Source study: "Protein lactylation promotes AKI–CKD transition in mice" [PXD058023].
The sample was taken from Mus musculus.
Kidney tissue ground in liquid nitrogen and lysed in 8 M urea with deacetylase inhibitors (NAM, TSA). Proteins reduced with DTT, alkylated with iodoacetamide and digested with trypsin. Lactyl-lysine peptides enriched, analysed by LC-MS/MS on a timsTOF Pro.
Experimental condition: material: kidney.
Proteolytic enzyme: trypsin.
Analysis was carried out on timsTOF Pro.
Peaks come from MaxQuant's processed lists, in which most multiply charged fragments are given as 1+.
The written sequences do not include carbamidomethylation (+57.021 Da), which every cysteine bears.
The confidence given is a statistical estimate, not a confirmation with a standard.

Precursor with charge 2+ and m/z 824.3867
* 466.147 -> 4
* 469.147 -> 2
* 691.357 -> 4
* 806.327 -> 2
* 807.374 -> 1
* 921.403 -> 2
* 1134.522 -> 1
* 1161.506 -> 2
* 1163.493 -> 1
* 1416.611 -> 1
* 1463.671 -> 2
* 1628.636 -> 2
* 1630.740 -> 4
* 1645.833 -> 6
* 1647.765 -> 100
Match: SPK[+86.0368]DNVDDPTGNFR
Match probability: 40%
Lower-ranked matches: other, 60%
Precursor neutral mass: 1646.759 Da
Peak assignments:
  691.357 y6
  921.403 y8
  1134.522 y10
  1463.671 y12
  1647.765 prec